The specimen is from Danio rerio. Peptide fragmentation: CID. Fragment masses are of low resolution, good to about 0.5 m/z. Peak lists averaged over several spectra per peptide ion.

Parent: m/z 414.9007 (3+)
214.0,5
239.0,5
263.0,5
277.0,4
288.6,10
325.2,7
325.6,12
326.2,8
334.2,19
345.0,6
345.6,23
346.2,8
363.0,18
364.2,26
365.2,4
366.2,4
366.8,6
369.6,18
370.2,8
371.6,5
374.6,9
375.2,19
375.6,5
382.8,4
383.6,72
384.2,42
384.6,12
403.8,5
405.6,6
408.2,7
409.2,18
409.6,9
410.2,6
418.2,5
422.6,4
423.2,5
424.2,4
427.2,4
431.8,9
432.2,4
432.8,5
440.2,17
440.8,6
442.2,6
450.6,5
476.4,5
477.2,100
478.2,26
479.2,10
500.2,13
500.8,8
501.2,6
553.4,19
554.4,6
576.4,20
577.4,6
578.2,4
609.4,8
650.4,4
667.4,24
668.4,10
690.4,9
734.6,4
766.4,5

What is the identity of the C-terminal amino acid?
It is lysine (K).

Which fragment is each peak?
288.6	y5++
326.2	b3-NH3
334.2	b6++
345.6	y6++
364.2	y3
365.2	y3 isotope
383.6	b7++
409.2	p-H2O+++
440.2	b4 or b8++
477.2	y4
478.2	y4 isotope
500.2	y9++
553.4	b5
554.4	b5 isotope
576.4	y5
577.4	y5 isotope
667.4	b6
668.4	b6 isotope
690.4	y6
766.4	b7

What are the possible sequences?
DKVPLNVLC[Carbamidomethyl]GK
Reliability: almost certain

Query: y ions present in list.
y3, y4, y5, y6 and y9.

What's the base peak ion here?
The peak at m/z 477.2 is assigned to y4, which represents the last 4 residues (LCGK), charge 1+.

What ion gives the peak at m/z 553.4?
What appears at m/z 553.4 is b5, namely the first 5 residues (DKVPL), charge 1+.

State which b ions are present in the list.
b5, b6 and b7.